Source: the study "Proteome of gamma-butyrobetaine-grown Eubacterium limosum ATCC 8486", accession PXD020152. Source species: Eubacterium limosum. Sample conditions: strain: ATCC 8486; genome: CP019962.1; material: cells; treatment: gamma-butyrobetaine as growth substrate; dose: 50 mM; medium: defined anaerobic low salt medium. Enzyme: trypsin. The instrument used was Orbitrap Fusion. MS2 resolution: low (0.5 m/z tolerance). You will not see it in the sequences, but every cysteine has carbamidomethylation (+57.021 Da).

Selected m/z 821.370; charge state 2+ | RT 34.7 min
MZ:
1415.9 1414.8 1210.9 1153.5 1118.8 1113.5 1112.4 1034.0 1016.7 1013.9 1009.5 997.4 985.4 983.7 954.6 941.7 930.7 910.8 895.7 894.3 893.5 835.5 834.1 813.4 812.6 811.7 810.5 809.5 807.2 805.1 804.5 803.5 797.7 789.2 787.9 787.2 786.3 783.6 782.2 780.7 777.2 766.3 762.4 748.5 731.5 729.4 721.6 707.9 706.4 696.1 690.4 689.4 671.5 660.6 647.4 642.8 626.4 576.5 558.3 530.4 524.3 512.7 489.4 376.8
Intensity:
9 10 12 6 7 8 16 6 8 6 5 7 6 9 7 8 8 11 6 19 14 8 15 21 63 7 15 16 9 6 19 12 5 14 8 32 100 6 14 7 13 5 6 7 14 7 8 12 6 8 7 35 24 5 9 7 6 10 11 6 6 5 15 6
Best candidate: LDTSIDYYFFDDK
Posterior probability: 0.99
Modifications: none
Molecular formula: C77H104N14O26
Theoretical neutral mass: 1640.7246 Da
Residues whose order the peaks leave open: L1-I5, F10-K13
Annotated peaks:
524.3  y(4)
530.4  b(5)
671.5  y(5)
812.6  precursor-18(2+)
834.1  y(6)
997.4  y(7)
1112.4  y(8)
1113.5  y(8)+i